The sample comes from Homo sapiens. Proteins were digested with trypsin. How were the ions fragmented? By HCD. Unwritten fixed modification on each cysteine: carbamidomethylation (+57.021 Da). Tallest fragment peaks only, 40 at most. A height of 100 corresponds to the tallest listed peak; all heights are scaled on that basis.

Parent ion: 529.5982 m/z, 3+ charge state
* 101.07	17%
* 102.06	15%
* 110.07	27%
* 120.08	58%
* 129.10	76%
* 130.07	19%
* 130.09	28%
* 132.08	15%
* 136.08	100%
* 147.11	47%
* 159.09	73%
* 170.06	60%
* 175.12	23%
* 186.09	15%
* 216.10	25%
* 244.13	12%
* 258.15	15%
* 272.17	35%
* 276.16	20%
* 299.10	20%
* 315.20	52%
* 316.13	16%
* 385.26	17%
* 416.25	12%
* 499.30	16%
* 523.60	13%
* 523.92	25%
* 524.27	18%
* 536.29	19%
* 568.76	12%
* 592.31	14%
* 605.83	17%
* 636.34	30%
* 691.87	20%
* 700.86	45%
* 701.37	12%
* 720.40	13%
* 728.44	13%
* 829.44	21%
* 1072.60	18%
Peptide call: WEAQ[Deamidated]NKGQDLTPAK - 60%; or WEAQN[Deamidated]KGQDLTPAK - 35%
Species: Homo sapiens
Annotation (first sequence):
147.11	y1
315.20	y3
416.25	y4
829.44	y8
636.34	y12(2+)
700.86	y13(2+)
316.13	b2
129.10	y1-H2O
130.09	y1-NH3
592.31	y11-NH3(2+)
523.92	prec-NH3(3+)
101.07	imm(Q)
102.06	imm(E)
159.09	imm(W)